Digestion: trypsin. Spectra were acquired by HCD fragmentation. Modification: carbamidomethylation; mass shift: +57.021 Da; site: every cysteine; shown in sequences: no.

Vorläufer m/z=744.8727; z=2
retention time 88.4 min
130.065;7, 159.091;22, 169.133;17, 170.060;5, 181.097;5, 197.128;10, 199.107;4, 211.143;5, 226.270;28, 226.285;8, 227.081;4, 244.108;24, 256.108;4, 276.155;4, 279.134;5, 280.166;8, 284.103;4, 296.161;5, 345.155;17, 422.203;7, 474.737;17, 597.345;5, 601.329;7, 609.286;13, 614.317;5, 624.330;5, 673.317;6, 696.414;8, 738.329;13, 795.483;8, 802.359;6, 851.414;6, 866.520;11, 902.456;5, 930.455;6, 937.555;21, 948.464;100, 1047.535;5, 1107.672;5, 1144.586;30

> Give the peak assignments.
276.155 y2 +EK
609.286 y5 +GFE
738.329 y6 +E
851.414 y7 +L
948.464 y8 +P
474.737 y8²⁺
1047.535 y9 +V
1144.586 y10 +P
244.108 b2 +WG
345.155 b3 +T
930.455 y8-H2O
614.317 y11-H2O²⁺
169.133 int(PV-CO)
181.097 int(TP-H2O)
197.128 int(PV)
199.107 int(TP)
211.143 int(PL)
673.317 int(PLEGFE)
159.091 imm(W)

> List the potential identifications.
WGTPVPLEGFEEK - confident

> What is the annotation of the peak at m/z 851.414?
m/z: 851.414 | Ion: y7 | Description: the last 7 residues (LEGFEEK), charge 1+

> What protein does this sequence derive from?
methionine--tRNA ligase (CHLRE_02g087950v5, A0A2K3E124, Chlamydomonas reinhardtii), residues 437 to 449.